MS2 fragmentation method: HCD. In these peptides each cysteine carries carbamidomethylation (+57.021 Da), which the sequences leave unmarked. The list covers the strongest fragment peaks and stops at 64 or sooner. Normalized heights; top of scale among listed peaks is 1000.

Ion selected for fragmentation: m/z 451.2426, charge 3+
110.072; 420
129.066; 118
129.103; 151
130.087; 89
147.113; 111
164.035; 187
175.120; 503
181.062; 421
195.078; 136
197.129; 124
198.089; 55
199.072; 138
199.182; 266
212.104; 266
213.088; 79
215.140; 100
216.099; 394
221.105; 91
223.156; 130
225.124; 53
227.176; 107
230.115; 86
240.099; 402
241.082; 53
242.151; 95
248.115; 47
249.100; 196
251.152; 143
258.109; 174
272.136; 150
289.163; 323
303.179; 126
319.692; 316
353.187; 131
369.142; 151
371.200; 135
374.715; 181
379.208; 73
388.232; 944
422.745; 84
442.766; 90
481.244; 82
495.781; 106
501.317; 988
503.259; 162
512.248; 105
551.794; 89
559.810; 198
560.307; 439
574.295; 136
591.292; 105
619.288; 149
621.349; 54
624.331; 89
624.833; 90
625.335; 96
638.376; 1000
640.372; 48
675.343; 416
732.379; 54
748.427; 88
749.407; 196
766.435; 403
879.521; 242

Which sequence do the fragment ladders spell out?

The precursor's neutral mass is 1350.706 Da, given m/z 451.2426 and charge 3+.

For the y series, read from the C-terminus and start from water plus a proton (19.018):
y1 175.120: +156.102 = R
y2 289.163: +114.043 = N
y3 388.232: +99.069 = V
y4 501.317: +113.085 = L/I
y5 638.376: +137.059 = H
y6 766.435: +128.059 = Q
y7 879.521: +113.086 = L/I
Subtracting the last y ion from MH+: 472.19 = a stretch that the mass alone does not identify

So far the sequence reads <472.19>LQHLVNR, with masses in place of the unread parts. L = Leu or Ile.

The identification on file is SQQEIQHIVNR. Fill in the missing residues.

Gap 472.19 -> SQQE (472.192)
Total: 1350.700 Da calculated, 1350.706 Da from the precursor.

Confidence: confident
Peaks accounted for: immonium H (110.072), y1 (175.120), b2-H2O (198.089), b2-NH3 (199.072), b2 (216.099), internal HI-CO (223.156), internal QE-CO (230.115), internal QE-H2O (240.099), internal IQ (242.151), internal HI (251.152), internal QE (258.109), y2-NH3 (272.136), y2 (289.163), y5²⁺ (319.692), internal IQH (379.208), y3 (388.232), y8-H2O²⁺ (495.781), y4 (501.317), y9-H2O²⁺ (559.810), y9-NH3²⁺ (560.307), y5-NH3 (621.349), y10-NH3²⁺ (624.331), y10-NH3²⁺ 13C (624.833), y10-NH3²⁺ 13C2 (625.335), y5 (638.376), y6-NH3 (749.407), y6 (766.435), y7 (879.521)